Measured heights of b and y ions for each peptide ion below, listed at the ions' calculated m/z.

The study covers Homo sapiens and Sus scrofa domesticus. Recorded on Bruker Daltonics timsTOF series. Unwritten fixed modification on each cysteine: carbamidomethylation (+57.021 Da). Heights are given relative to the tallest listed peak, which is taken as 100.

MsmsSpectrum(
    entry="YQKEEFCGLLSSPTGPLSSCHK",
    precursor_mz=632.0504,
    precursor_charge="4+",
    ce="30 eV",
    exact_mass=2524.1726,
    peaks={
    444.2024: (59.08, "y_3"),
    531.2344: (98.88, "y_4"),
    542.2662: (76.12, "y_10^2+"),
    549.2667: (53.42, "b_4"),
    578.2606: (11.36, "b_9^2+"),
    585.7822: (29.54, "y_11^2+"),
    618.2664: (85.21, "y_5"),
    678.3093: (63.62, "b_5"),
    678.3187: (21.59, "b_11^2+"),
    685.8403: (73.88, "y_13^2+"),
    731.3505: (43.19, "y_6"),
    770.8931: (100.00, "y_15^2+"),
    828.4033: (68.16, "y_7"),
    885.4247: (28.42, "y_8"),
    985.4084: (71.58, "b_7"),
    986.4724: (68.16, "y_9"),
    1042.4298: (53.42, "b_8"),
    1083.5251: (25.00, "y_10"),
    1155.5139: (71.58, "b_9"),
    1170.5571: (39.77, "y_11")
}
)

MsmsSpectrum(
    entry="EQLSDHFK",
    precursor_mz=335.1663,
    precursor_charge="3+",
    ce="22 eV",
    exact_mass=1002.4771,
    peaks={
    294.1812: (10.90, "y_2"),
    317.1532: (61.62, "y_5^2+"),
    373.6952: (50.24, "y_6^2+"),
    431.2401: (67.29, "y_3"),
    546.2671: (87.70, "y_4"),
    633.2991: (100.00, "y_5"),
    746.3832: (9.95, "y_6")
}
)

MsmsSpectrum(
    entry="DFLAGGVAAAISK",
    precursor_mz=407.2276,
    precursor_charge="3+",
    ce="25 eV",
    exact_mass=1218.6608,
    peaks={
    234.1448: (28.37, "y_2"),
    263.1026: (46.78, "b_2"),
    347.2289: (17.91, "y_3"),
    376.1867: (31.35, "b_3"),
    418.2660: (100.00, "y_4"),
    447.2238: (21.89, "b_4"),
    489.3031: (45.26, "y_5"),
    504.2453: (21.40, "b_5"),
    560.3402: (76.12, "y_6"),
    561.2667: (28.86, "b_6"),
    731.3723: (30.83, "b_8"),
    773.4516: (17.91, "y_9"),
    844.4887: (38.79, "y_10")
}
)

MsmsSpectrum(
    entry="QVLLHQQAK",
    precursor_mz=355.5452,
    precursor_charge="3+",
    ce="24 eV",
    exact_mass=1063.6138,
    peaks={
    306.1666: (100.00, "y_5^2+"),
    346.2085: (49.12, "y_3"),
    362.7086: (87.70, "y_6^2+"),
    474.2671: (61.43, "y_4"),
    591.3613: (47.36, "b_5"),
    611.3260: (68.41, "y_5"),
    724.4100: (35.96, "y_6"),
    837.4941: (48.24, "y_7")
}
)

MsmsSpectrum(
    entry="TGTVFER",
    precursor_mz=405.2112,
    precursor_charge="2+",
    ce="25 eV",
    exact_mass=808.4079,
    peaks={
    260.1241: (27.34, "b_3"),
    304.1616: (14.18, "y_2"),
    451.2299: (100.00, "y_3"),
    550.2984: (63.67, "y_4"),
    651.3461: (71.63, "y_5"),
    708.3675: (29.08, "y_6")
}
)